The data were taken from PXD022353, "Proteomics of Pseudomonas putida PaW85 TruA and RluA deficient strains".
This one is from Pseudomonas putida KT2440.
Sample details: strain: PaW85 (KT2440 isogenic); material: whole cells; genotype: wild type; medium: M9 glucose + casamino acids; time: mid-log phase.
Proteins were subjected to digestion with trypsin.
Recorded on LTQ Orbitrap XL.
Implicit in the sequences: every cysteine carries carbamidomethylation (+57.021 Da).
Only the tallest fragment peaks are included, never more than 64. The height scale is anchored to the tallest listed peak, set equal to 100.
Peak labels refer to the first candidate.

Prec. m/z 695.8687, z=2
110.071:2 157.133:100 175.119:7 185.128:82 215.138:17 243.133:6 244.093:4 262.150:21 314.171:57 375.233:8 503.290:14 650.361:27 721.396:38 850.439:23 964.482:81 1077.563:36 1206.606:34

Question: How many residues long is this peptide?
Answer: Number of residues: 12.

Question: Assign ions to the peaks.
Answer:
175.119 y(1) +R
262.150 y(2) +S
375.233 y(3) +I
503.290 y(4) +Q
650.361 y(5) +F
721.396 y(6) +A
850.439 y(7) +E
964.482 y(8) +N
1077.563 y(9) +I
1206.606 y(10) +E
185.128 b(2) +AI
314.171 b(3) +E
157.133 a(2)
215.138 internal IE-28
243.133 internal IE
244.093 internal NE

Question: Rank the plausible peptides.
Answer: AIEINEAFQISR
Est. probability: 0.99

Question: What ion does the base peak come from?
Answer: That peak, m/z 157.133, is a(2): the first 2 residues (AI), charge 1+, minus CO.

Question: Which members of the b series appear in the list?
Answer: b2 and b3.

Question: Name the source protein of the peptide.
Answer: Probable malate:quinone oxidoreductase 2 (mqo2, Q88NF9), residues 84 to 95.